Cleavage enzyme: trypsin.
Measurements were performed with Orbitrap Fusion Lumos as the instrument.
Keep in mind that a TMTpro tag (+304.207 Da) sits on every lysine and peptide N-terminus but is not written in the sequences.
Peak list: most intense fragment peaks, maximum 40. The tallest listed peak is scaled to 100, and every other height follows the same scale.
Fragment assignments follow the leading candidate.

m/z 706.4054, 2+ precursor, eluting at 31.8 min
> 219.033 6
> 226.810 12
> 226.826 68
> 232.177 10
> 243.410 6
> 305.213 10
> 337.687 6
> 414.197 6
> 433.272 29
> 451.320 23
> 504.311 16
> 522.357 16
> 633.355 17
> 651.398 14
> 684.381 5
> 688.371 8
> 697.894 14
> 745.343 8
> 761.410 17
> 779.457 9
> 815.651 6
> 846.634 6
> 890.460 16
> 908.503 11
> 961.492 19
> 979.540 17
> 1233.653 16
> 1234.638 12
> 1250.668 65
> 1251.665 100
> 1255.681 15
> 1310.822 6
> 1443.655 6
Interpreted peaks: 451.32 y1, 522.36 y2, 651.40 y3, 779.46 y4, 908.50 y5, 979.54 y6, 433.27 b1, 504.31 b2, 633.36 b3, 761.41 b4, 890.46 b5, 961.49 b6, 697.89 precursor-NH3++, 305.21 intact tag
Candidate peptides:
1) QAQ[+0.9840]QEAK (0.99)
Calculated monoisotopic mass: 1410.7964 Da
Precursor mass error: -0.1 ppm
Order not shown by the fragments: none